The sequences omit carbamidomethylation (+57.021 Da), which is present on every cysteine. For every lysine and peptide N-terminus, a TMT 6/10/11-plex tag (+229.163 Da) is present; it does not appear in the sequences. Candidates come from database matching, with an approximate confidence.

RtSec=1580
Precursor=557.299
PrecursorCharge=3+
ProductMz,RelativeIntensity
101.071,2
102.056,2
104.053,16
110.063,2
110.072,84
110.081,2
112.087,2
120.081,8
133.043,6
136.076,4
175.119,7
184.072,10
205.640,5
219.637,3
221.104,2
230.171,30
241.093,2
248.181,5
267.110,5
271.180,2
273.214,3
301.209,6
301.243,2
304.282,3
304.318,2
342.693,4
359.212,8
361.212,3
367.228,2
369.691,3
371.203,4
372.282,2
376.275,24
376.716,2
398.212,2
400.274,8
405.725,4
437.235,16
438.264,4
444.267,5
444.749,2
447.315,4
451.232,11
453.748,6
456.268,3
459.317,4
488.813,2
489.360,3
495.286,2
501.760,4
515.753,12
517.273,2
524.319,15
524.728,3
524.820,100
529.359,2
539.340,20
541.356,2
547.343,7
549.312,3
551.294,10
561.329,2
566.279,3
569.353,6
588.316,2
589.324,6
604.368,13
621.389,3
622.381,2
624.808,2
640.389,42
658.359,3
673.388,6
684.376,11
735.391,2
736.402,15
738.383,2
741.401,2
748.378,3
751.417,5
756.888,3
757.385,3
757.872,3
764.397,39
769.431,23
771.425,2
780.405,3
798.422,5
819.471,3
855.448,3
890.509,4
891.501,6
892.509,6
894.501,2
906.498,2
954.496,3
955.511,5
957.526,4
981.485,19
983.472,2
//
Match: AVFGCHETYK - very strong
Molecular formula: C70[13C]8H118N16[15N]2O20S
Calculated mass: 1668.8700 Da
Cleavages seen: 9 of 9
Protein match: Beta-2-glycoprotein 1 (Apoh, P26644)
Residues: 182-191
Neutral mass: 1668.875 Da
Annotated peaks: 110.072 immonium H, 640.389 y3+, 764.397 b5+, 230.171 tag ion, 376.275 y1+, 769.431 y4+, 539.340 y2+, 736.402 a5+, 604.368 b4+, 515.753 b7++, 451.232 b6++, 551.294 p-H2O+++, 120.081 immonium F, 400.274 b2+, 547.343 b3+, 133.043 immonium C(cam), 301.209 b1+, 453.748 y5++, 751.417 y4-H2O+, 267.110 HE internal, 136.076 immonium Y, 273.214 a1+, 566.279 b8++, 372.282 a2+, 622.381 y3-H2O+, 444.749 y5-H2O++, 906.498 y5+, 102.056 immonium E

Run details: Origin (species): Rattus norvegicus. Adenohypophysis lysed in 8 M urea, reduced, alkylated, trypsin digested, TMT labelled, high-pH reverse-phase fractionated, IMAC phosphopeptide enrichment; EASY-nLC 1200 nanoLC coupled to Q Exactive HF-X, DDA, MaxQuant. Sample details: material: adenohypophysis; multiplexed conditions: negative control and GnRH (gonadorelin) treated. Digestion protease: trypsin. Fragmentation | HCD.